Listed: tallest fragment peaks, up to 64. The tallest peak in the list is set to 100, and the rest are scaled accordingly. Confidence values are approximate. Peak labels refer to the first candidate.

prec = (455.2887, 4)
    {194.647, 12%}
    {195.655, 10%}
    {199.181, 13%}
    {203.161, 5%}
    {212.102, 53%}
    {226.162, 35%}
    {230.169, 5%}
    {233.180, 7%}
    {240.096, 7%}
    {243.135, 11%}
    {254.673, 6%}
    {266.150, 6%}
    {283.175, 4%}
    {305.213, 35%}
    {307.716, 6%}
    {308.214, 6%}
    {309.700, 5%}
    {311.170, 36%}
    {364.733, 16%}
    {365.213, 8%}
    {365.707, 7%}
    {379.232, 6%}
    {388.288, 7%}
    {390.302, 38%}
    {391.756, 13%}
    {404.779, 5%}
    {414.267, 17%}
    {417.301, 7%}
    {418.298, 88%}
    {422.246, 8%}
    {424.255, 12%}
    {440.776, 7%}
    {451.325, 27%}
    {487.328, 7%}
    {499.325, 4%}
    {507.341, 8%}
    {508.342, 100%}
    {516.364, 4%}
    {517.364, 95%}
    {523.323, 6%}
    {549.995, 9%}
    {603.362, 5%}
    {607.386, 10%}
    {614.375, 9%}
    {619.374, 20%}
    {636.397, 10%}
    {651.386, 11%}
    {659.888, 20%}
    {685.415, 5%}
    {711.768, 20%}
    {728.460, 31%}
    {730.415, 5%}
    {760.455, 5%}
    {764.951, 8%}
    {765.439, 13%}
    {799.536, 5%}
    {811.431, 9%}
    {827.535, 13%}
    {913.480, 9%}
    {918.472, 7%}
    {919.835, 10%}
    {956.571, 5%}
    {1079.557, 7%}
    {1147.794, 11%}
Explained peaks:
212.102 internal PN
226.162 y1++
243.135 internal LE
254.673 y2++
305.213 cleaved tag
311.170 internal VPN
390.302 a1
418.298 b1
424.255 internal PNVL
451.325 y1
508.342 y2
517.364 b2
619.374 y3-NH3
636.397 y3
651.386 y9++
728.460 b4
765.439 y4
799.536 a5
827.535 b5
Proposed sequence: [TMTpro]-IVPNVLLEQGK[TMTpro]
P(correct): 99%
Theoretical neutral mass: 1817.1272 Da
Precursor mass error: -0.8 ppm
Share of listed intensity explained: 63%
Bond coverage: 8 of 10
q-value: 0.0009
Precursor neutral mass: 1817.126 Da

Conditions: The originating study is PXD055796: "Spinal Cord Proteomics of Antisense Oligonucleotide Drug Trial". organism=Homo sapiens. Sample conditions: run type: fraction series; material: spinal cord tissue; extract: high-pH reversed-phase peptide fraction; fraction: 25. The peptides come from proteins digested with trypsin. These are HCD spectra acquired on Orbitrap Astral.